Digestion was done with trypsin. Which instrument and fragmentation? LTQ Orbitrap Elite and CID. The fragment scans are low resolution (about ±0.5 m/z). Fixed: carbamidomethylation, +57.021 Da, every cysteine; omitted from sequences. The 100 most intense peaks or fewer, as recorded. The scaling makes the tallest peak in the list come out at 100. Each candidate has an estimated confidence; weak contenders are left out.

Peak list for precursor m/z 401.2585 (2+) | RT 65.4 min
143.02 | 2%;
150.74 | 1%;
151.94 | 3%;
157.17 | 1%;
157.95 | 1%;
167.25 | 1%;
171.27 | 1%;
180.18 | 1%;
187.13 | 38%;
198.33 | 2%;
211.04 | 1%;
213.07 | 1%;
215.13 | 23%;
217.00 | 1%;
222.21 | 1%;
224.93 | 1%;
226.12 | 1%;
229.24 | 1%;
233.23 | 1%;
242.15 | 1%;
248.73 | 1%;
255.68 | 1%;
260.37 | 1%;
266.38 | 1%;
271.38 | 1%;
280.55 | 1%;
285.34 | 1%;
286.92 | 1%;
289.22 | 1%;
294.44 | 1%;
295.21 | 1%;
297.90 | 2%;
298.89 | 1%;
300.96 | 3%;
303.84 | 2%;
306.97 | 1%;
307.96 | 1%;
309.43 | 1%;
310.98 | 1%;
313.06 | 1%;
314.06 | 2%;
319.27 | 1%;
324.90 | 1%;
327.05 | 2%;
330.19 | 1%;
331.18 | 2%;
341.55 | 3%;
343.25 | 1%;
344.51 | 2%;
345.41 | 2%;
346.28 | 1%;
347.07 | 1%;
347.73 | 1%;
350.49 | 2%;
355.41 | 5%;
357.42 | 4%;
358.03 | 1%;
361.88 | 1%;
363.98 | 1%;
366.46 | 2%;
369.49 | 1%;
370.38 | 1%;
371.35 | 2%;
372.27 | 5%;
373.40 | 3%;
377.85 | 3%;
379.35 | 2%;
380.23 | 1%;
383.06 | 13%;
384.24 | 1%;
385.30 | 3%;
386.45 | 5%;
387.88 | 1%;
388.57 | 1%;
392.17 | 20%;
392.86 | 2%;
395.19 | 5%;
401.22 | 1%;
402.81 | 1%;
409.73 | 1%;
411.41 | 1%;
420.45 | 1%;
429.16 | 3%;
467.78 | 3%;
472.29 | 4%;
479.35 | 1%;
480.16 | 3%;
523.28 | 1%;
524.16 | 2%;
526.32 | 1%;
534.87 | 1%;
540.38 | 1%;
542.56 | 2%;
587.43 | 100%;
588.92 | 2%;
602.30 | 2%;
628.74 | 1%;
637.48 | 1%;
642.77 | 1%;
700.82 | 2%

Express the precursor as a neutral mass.
In daltons, 800.502, from (m/z − 1.00728) × 2.

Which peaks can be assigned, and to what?
m/z 472.29: y4
m/z 587.43: y5
m/z 215.13: b2
m/z 429.16: b4
m/z 355.41: y3-18
m/z 187.13: a2
m/z 392.17: prec-18^2+

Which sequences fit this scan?
TLDVILK (95%)

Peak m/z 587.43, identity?
What appears at m/z 587.43 is y5, namely the last 5 residues (DVILK), charge 1+.

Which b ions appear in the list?
b2 and b4.

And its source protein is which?
Vitellogenin (vtg1, Q92093), residues 1337 to 1343 (not unique: other genes encoding it, 42).

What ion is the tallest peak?
What appears at m/z 587.43 is y5, namely the last 5 residues (DVILK), charge 1+.